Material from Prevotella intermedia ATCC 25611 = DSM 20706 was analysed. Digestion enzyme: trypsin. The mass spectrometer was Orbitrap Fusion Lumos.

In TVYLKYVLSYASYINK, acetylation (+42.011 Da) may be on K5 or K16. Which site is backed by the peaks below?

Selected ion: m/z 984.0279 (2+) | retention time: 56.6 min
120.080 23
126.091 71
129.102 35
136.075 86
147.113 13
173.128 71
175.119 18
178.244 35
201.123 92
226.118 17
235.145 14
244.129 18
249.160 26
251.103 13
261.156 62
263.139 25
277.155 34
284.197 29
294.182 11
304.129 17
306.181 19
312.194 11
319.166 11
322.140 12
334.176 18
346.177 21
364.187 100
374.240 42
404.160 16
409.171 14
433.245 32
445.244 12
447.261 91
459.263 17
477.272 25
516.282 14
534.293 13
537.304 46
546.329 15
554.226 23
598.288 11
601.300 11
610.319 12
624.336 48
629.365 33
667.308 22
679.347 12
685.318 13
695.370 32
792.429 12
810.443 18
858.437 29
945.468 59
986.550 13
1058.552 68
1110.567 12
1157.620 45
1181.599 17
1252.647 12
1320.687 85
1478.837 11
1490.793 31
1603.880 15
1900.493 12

Position of the modification: K5. Written out: TVYLK[+42.0106]YVLSYASYINK. The fragment evidence, y2 at 261.156, y9 at 1058.552 and y11 at 1320.687, agrees with K5 but not with K16.

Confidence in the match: probable
Interpreted peaks: 126.091 imm(K(ac)-NH3) | 129.102 y1-H2O | 136.075 imm(Y) | 147.113 y1 | 173.128 a2 | 201.123 b2 | 235.145 int VY-CO | 244.129 y2-NH3 | 249.160 int YL-CO | 251.103 int SY | 261.156 y2 | 263.139 int VY | 277.155 int YL | 284.197 int LK[+42.0106] | 304.129 int SYA-H2O | 306.181 int K[+42.0106]Y-CO | 322.140 int SYA | 334.176 int K[+42.0106]Y | 346.177 b3-H2O | 364.187 b3 | 374.240 y3 | 409.171 int SYAS | 433.245 int K[+42.0106]YV | 447.261 int YLK[+42.0106] | 459.263 b4-H2O | 477.272 b4 | 537.304 y4 | 546.329 int VYLK[+42.0106] | 624.336 y5 | 629.365 b5-H2O | 695.370 y6 | 792.429 b6-H2O | 810.443 b6 | 858.437 y7 | 945.468 y8 | 1058.552 y9 | 1157.620 y10 | 1320.687 y11 | 1490.793 y12 | 1603.880 y13